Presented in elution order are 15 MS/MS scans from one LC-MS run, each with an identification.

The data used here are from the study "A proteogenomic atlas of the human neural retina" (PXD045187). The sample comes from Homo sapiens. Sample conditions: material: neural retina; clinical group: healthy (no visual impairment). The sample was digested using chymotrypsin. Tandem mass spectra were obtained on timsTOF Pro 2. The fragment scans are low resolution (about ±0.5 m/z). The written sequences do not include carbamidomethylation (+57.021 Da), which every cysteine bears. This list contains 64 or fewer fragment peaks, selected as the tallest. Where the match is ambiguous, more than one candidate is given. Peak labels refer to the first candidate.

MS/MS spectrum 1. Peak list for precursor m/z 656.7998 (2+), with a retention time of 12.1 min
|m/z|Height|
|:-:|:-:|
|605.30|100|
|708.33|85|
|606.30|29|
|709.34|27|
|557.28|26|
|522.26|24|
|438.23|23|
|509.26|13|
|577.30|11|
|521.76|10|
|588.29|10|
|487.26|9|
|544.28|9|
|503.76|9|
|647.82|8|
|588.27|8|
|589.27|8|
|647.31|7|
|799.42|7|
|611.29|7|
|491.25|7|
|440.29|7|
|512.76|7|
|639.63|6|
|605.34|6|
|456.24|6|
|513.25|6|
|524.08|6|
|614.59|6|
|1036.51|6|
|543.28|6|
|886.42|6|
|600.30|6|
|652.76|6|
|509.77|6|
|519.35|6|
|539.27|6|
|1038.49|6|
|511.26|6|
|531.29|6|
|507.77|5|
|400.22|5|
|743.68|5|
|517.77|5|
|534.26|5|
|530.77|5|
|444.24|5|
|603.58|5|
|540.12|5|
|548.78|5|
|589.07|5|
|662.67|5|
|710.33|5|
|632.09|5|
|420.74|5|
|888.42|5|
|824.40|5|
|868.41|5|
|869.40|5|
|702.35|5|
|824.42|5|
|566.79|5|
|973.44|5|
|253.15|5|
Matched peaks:
253.15  y2
611.29  y6
708.33  y7
534.26  b6
605.30  b7
702.35  b8
799.42  b9
886.42  b10
973.44  b11
487.26  b11(2+)
588.29  b7-NH3
868.41  b10-H2O
521.76  b12-H2O(2+)
577.30  a7
647.82  p-H2O(2+)
709.34  y7 iso1
Suggested sequence: QHGGPGAPPSSSAY, 99%
Intensity explained: 45%
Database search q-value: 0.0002

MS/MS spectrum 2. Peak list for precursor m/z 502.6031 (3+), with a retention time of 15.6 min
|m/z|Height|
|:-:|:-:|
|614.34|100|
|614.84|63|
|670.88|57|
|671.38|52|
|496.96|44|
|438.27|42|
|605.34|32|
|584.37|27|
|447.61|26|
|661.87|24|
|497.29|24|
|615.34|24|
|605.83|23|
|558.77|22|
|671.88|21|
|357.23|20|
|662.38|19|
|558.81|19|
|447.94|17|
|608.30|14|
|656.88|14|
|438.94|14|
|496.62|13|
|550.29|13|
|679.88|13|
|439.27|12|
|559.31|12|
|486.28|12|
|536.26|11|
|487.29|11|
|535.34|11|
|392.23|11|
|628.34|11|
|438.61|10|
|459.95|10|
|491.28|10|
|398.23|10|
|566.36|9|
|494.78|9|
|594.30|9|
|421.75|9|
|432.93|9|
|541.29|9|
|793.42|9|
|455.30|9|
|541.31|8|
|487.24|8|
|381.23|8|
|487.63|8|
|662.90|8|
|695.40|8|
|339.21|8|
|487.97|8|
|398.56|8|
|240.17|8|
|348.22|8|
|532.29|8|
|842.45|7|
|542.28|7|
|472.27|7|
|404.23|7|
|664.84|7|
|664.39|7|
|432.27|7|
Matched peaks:
535.34  y4
664.39  y5
793.42  y6
584.37  b5
842.45  b7
421.75  b7(2+)
486.28  b8(2+)
550.29  b9(2+)
614.34  b10(2+)
670.88  b11(2+)
339.21  b3-H2O
438.27  b4-H2O
348.22  b6-H2O(2+)
605.34  b10-H2O(2+)
357.23  b3 or b6(2+)
566.36  b5-H2O or y9-H2O(2+)
496.96  p-H2O(3+)
Suggested sequence: EARVKEEEQKIF, 99%
Intensity explained: 38%
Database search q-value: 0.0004

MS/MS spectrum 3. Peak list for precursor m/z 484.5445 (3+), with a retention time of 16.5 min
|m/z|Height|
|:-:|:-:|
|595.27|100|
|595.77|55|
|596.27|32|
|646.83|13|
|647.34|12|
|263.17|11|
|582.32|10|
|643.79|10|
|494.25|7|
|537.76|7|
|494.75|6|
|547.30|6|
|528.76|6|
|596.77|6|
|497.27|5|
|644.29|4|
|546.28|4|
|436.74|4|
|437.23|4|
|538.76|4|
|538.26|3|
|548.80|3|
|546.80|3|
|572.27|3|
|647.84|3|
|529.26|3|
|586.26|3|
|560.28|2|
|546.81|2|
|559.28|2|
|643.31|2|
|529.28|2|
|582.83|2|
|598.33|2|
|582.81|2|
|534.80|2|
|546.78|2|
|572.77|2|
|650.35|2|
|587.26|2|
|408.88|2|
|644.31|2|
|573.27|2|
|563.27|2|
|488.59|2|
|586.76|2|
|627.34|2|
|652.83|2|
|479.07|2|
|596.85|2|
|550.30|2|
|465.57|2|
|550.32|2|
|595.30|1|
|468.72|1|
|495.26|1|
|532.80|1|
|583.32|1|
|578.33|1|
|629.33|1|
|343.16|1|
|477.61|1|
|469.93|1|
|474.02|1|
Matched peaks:
263.17  y2
595.27  b10(2+)
643.79  b11(2+)
Suggested sequence: RMRSEPDDSDPF, 99%
Intensity explained: 31%
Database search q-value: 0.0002

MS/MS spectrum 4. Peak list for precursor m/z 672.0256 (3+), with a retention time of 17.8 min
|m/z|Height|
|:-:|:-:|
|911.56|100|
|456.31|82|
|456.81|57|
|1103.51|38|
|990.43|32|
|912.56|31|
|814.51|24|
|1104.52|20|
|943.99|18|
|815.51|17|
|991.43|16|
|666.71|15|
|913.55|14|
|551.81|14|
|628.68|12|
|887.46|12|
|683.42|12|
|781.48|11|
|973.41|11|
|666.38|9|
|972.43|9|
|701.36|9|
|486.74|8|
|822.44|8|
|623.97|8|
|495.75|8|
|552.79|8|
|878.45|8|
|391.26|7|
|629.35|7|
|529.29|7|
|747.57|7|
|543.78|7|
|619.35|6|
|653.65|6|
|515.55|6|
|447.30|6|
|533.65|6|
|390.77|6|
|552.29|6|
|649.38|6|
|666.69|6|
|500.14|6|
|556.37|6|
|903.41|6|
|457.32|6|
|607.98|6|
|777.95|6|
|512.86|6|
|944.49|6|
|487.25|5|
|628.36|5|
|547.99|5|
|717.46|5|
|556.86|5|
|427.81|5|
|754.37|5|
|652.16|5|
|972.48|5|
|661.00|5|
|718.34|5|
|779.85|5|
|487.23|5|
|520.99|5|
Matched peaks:
717.46  y6
814.51  y7
911.56  y8
456.31  y8(2+)
512.86  y9(2+)
556.37  y10(2+)
822.44  y15(2+)
943.99  y17(2+)
701.36  b6
903.41  b8
990.43  b9
495.75  b9(2+)
1103.51  b10
552.29  b10(2+)
683.42  b6-H2O
972.43  b9-H2O
973.41  b9-NH3
486.74  b9-H2O(2+)
666.38  p-H2O(3+)
912.56  y8 iso1
991.43  b9 iso1
1104.52  b10 iso1
Suggested sequence: KLESQDSDSIPPSKKEIL, 90%
Intensity explained: 56%
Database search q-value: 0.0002

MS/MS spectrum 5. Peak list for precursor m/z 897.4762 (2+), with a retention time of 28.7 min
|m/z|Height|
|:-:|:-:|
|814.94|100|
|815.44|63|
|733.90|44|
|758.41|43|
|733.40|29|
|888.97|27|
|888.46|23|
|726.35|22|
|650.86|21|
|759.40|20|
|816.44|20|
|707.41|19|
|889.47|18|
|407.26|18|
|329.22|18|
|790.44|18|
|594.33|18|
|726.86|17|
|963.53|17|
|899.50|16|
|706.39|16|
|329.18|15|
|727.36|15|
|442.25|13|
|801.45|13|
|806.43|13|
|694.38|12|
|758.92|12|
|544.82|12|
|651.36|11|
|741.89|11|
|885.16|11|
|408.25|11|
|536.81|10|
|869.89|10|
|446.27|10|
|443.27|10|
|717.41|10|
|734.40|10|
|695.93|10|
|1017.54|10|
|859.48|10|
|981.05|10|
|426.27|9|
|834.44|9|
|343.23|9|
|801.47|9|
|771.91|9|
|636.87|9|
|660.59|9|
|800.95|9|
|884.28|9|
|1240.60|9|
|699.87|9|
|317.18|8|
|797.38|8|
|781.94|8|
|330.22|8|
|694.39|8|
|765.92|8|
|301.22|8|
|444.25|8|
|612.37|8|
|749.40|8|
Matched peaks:
407.26  y3
706.39  y6
1240.60  y11
733.40  y13(2+)
329.22  b4
426.27  b5
717.41  b7
1017.54  b10
758.41  b15(2+)
814.94  b16(2+)
749.40  b15-H2O(2+)
301.22  a4
Suggested sequence: GGTLPKYDGKAVAEQLF, 99%
Intensity explained: 27%
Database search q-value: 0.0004

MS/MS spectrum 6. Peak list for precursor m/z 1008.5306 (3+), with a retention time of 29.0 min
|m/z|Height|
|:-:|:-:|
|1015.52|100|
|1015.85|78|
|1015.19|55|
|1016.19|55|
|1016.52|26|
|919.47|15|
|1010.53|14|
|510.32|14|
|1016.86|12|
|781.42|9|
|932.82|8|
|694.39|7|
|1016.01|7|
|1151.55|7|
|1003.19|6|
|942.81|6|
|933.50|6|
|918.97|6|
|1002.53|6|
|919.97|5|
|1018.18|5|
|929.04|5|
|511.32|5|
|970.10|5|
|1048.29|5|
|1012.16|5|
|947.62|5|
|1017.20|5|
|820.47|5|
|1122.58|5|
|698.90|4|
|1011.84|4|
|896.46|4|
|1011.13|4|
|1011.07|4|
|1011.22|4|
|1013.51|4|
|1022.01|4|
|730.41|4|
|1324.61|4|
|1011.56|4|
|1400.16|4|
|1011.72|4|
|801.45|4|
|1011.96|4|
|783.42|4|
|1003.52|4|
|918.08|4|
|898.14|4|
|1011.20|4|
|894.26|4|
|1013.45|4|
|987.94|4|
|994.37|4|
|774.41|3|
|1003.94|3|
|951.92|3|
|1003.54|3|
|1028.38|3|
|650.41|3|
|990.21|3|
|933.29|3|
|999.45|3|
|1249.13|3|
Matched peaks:
510.32  y5
694.39  y7
781.42  y8
896.46  y18(2+)
1022.01  b20(2+)
932.82  y28(3+) or b28(3+)
511.32  y5 iso1
Suggested sequence: DIKDSISAVSSEKVSPSKSPSLSPSPPSPL, 90%
Intensity explained: 8%
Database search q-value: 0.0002

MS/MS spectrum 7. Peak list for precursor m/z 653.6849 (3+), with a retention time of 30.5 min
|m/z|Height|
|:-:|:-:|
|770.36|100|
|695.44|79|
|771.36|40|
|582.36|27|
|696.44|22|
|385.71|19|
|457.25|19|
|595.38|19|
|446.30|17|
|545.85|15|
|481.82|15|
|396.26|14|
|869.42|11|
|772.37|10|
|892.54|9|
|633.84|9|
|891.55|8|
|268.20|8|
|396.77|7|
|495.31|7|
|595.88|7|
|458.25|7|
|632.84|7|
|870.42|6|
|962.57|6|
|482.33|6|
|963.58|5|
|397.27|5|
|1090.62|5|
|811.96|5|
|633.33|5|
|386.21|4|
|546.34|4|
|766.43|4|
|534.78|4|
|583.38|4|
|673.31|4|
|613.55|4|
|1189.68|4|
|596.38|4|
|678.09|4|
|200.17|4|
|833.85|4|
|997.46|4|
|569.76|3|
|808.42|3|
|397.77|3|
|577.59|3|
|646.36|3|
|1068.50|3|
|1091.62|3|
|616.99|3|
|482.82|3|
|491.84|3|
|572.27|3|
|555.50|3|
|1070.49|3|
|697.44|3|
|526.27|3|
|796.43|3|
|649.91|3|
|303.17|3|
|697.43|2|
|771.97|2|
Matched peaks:
303.17  y2
457.25  y4
572.27  y5
673.31  y6
770.36  y7
385.71  y7(2+)
869.42  y8
997.46  y9
1068.50  y10
534.78  y10(2+)
632.84  y12(2+)
582.36  b6
695.44  b7
396.77  b8(2+)
891.55  b9
446.30  b9(2+)
962.57  b10
481.82  b10(2+)
1090.62  b11
545.85  b11(2+)
1189.68  b12
595.38  b12(2+)
200.17  a2
458.25  y4 iso1
583.38  b6 iso1
696.44  b7 iso1
771.36  y7 iso1
870.42  y8 iso1
1091.62  b11 iso1
Suggested sequence: RAPSVALPVAQVPTDPGHF, 99%
Intensity explained: 74%
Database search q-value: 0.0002

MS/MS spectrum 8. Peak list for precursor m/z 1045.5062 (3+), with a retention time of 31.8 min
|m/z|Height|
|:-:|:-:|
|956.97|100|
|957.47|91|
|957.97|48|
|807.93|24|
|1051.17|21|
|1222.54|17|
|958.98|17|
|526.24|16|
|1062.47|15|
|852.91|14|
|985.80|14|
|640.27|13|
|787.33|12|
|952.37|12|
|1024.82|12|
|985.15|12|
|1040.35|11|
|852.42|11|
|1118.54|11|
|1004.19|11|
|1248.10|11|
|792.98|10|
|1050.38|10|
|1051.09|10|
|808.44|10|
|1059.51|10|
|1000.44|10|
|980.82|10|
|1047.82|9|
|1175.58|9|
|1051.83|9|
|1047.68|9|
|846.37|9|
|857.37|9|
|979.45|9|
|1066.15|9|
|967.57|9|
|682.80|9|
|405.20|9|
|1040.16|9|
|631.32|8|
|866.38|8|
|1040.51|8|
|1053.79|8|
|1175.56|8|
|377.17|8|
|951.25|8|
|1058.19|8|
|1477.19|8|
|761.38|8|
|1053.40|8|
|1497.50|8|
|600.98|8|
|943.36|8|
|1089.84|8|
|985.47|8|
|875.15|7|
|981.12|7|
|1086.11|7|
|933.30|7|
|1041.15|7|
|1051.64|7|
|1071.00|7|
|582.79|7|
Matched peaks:
526.24  y4
640.27  y5
787.33  y6
1222.54  y10
600.98  b16(3+)
956.97  b17(2+)
1118.54  b20(2+)
1248.10  b22(2+)
1477.19  b26(2+)
985.47  b26(3+)
952.37  b8-H2O
1040.51  b9-NH3
761.38  b14-H2O(2+)
Suggested sequence: MRENVPENSRPATGYPLPPQIFNESQY, 90%
Intensity explained: 27%
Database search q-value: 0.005

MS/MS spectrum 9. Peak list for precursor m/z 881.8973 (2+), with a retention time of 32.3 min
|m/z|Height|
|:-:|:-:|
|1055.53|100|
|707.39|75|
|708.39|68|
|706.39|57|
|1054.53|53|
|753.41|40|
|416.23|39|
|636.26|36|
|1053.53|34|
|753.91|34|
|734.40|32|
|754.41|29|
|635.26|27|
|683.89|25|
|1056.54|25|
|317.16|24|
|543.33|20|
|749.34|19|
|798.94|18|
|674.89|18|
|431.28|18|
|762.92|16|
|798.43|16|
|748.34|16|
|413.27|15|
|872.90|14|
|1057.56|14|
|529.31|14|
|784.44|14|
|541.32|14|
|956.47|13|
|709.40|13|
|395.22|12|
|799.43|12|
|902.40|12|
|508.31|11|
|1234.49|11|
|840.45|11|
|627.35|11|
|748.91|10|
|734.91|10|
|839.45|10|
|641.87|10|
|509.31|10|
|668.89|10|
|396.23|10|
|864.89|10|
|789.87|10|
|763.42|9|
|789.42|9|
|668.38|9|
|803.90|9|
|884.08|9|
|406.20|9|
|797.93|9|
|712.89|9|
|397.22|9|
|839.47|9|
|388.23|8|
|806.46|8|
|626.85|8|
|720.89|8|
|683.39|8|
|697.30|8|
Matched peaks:
406.20  y3
635.26  y6
748.34  y7
431.28  y8(2+)
1234.49  y11
789.42  y14(2+)
317.16  b3
416.23  b4
529.31  b5
902.40  b8
627.35  b6-NH3
388.23  a4 or y3-H2O
872.90  p-H2O(2+)
Suggested sequence: GQMVIDEELLGDGHSY, 90%
Intensity explained: 17%
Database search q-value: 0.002

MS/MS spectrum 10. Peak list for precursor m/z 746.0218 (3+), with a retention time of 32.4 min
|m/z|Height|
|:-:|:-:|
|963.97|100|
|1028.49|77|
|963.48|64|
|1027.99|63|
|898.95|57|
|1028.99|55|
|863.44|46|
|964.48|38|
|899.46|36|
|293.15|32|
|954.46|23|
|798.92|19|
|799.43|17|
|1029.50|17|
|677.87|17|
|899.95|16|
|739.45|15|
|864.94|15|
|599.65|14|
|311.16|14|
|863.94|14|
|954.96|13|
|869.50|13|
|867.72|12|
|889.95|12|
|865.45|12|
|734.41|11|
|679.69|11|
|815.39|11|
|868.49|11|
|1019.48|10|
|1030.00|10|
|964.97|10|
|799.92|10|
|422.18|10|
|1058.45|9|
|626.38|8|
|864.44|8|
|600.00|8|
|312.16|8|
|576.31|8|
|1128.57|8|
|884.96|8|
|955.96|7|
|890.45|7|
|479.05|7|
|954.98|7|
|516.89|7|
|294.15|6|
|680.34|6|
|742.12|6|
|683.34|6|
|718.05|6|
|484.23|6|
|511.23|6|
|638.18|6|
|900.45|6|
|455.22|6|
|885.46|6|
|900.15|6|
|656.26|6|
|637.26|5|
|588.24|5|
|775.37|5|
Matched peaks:
311.16  y2
511.23  y4
626.38  b5
739.45  b6
677.87  b11(2+)
734.41  b12(2+)
798.92  b13(2+)
863.44  b14(2+)
898.95  b15(2+)
600.00  b15(3+)
963.97  b16(2+)
1028.49  b17(2+)
293.15  y2-H2O
422.18  y3-H2O
889.95  b15-H2O(2+)
954.46  b16-H2O(2+) or a8
Suggested sequence: DLQRILENEKDLEEAEEY, 99%
Intensity explained: 41%
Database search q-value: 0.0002

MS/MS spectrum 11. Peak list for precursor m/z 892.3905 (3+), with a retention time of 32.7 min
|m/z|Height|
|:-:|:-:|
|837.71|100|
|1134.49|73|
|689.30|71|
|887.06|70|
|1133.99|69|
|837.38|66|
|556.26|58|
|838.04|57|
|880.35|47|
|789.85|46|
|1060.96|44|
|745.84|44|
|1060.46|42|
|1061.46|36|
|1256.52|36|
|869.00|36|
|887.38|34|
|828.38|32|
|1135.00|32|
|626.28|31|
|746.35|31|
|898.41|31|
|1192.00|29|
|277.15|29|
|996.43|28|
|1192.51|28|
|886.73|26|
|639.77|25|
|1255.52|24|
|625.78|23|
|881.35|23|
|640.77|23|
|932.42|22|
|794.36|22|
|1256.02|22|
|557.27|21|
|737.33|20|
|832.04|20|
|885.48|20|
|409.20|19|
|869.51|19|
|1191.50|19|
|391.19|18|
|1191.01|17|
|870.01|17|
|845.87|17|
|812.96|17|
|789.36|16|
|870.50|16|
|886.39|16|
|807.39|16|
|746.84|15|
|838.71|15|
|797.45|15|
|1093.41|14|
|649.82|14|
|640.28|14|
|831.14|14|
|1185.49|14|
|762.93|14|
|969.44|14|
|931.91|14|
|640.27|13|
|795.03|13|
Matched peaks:
409.20  y3
556.26  y4
969.44  y7
1185.49  y9
649.82  y10(2+)
898.41  y14(2+)
880.35  b8
639.77  b11(2+)
689.30  b12(2+)
745.84  b13(2+)
789.36  b14(2+)
931.91  b16(2+)
996.43  b17(2+)
1060.96  b18(2+)
1134.49  b19(2+)
1191.50  b20(2+)
1255.52  b21(2+)
837.71  b21(3+)
277.15  y2-H2O
391.19  y3-H2O
886.73  p-H2O(3+)
557.27  y4 iso1
881.35  b8 iso1
Suggested sequence: SHEENGPEPDWVLSEREQFNEF, 99%
Intensity explained: 41%
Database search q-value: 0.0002

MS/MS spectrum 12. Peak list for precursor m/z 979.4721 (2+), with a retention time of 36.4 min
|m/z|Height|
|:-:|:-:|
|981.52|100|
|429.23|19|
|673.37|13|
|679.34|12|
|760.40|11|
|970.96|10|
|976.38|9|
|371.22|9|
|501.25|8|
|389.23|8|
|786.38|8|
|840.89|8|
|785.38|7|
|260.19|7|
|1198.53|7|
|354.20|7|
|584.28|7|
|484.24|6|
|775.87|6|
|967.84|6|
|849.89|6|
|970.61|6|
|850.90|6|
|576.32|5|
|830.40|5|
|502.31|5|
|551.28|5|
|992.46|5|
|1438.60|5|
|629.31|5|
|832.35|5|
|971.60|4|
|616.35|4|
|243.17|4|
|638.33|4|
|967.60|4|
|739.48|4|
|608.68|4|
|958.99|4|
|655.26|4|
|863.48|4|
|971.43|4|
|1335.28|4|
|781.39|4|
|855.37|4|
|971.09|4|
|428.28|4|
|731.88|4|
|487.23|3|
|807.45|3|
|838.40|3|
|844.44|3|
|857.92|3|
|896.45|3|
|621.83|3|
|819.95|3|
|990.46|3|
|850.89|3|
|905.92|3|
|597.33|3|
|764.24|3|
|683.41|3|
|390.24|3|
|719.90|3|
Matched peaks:
260.19  y2
389.23  y3
502.31  y4
616.35  y5
673.37  y6
760.40  y7
990.46  y9
354.20  b3
584.28  b5
1198.53  b10
243.17  y2-NH3
371.22  y3-H2O
484.24  y4-H2O
655.26  y6-H2O
844.44  y8-NH3
679.34  b6-H2O
1438.60  b13-H2O
970.61  p-H2O(2+)
Suggested sequence: (pyro)-QIEETIDRETSGNLEQL, 99%
Intensity explained: 27%
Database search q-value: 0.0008

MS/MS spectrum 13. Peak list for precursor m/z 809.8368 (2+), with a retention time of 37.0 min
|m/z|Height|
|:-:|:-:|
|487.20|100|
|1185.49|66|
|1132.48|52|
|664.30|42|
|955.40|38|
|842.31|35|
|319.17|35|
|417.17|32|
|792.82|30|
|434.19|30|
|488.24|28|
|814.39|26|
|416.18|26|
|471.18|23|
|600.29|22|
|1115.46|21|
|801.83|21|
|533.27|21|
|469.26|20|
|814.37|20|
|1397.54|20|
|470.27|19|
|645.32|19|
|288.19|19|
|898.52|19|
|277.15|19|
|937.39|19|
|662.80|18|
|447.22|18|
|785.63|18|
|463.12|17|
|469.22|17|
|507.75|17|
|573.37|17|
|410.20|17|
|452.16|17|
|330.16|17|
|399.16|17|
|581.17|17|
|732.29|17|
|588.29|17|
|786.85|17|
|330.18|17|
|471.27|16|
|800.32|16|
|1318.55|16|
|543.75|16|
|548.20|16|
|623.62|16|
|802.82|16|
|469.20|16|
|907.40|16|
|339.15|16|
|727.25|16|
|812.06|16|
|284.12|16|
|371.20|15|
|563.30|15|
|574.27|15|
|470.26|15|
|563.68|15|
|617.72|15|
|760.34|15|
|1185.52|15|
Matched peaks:
319.17  y2
434.19  y3
533.27  y4
664.30  y5
1132.48  y9
1318.55  y11
487.20  b5
842.31  b8
955.40  b9
1185.49  b11
416.18  y3-H2O
417.17  y3-NH3
760.34  y6-NH3
1115.46  y9-NH3
284.12  b3-NH3
469.26  b5-H2O
937.39  b9-H2O
1397.54  b13-NH3
330.16  a4
814.37  a8
488.24  b5 iso1
Suggested sequence: NGEGEPEELMVDNW, 99%
Intensity explained: 47%
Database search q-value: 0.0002

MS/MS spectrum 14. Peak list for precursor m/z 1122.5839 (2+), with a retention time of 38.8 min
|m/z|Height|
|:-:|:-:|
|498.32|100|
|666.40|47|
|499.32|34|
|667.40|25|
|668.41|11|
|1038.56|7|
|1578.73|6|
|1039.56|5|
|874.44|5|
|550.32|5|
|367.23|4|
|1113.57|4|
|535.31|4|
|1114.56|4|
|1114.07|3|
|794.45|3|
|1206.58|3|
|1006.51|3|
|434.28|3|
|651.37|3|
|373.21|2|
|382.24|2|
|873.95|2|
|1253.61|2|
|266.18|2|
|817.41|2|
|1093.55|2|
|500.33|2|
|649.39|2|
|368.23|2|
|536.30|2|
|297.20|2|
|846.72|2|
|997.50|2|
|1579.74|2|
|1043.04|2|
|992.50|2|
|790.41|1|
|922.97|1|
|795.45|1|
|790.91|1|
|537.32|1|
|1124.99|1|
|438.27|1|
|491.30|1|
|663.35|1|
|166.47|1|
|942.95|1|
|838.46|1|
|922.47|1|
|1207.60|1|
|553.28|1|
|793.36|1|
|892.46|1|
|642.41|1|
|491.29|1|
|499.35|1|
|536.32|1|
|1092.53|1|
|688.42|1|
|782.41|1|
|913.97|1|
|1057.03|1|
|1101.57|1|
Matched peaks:
498.32  y5
666.40  y7
794.45  y8
1038.56  y10
382.24  b5
550.32  b7
651.37  b8
1206.58  b14
1578.73  b17
874.44  b11-H2O
1113.57  p-H2O(2+)
499.32  y5 iso1
667.40  y7 iso1
795.45  y8 iso1
1039.56  y10 iso1
1207.60  b14 iso1
1579.74  b17 iso1
Suggested sequence: LPGGGPATGPSVTNPFQPAPPATL, 90%
Intensity explained: 74%
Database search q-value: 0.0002

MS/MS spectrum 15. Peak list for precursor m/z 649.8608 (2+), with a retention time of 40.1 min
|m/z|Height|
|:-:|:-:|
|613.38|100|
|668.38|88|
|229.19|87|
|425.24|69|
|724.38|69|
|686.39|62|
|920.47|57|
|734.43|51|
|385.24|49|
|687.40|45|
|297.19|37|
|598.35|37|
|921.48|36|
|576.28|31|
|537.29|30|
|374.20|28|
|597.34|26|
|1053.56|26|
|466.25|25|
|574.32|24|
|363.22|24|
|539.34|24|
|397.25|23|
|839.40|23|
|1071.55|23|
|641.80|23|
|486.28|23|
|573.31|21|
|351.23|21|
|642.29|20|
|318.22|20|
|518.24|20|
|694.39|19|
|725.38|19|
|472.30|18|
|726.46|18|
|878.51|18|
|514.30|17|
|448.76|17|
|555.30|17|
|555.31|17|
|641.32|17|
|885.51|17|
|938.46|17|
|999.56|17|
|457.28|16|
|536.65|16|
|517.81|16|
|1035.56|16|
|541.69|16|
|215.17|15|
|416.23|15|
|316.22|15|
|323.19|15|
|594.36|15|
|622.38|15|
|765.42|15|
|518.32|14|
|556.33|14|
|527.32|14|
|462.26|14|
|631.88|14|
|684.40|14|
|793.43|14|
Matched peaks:
229.19  y2
613.38  y6
486.28  b5
573.31  b6
686.39  b7
397.25  b4-H2O
555.30  b6-H2O
668.38  b7-H2O
765.42  b8-H2O
215.17  a2
316.22  y3 or a3
Suggested sequence: LETAASLPSLSPL, 90%
Intensity explained: 27%
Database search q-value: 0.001